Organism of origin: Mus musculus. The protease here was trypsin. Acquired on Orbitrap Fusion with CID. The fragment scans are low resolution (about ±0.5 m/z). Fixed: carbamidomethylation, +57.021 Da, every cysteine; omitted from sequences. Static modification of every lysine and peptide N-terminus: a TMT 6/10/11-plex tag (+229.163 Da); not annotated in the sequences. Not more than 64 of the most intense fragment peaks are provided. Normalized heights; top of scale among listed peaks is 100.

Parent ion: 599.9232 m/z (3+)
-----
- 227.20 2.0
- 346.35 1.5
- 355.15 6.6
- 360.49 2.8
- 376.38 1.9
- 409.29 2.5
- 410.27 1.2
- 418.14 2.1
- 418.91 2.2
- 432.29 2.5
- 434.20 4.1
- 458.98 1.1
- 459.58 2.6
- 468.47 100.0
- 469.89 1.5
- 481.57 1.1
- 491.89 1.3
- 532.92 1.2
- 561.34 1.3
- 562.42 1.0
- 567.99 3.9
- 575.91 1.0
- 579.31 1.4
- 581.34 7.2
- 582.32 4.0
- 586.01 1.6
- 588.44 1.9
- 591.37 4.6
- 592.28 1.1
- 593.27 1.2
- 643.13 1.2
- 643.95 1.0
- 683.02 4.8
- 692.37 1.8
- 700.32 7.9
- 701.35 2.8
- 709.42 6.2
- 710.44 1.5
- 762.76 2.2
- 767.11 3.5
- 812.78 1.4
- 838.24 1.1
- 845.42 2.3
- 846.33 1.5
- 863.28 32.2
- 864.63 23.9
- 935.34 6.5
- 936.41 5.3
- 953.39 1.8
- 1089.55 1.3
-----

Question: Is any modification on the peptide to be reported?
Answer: Yes, as follows: phosphorylation on S1.

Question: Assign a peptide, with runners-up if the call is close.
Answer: S[Phospho]MDGYPEQFCVR (prob. 90%); alternatively SMDGY[Phospho]PEQFCVR (prob. 10%)
The doubt is over which residue is modified.

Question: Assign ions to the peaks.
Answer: 355.15 -> y5(2+) | 434.20 -> y3 | 468.47 -> y7(2+) | 581.34 -> y4 | 683.02 -> b9(2+) | 700.32 -> b4 | 709.42 -> y5 | 710.44 -> y5 iso1 | 762.76 -> b10(2+) | 845.42 -> b5-H2O | 846.33 -> b5-H2O iso1 | 863.28 -> b5 | 935.34 -> y7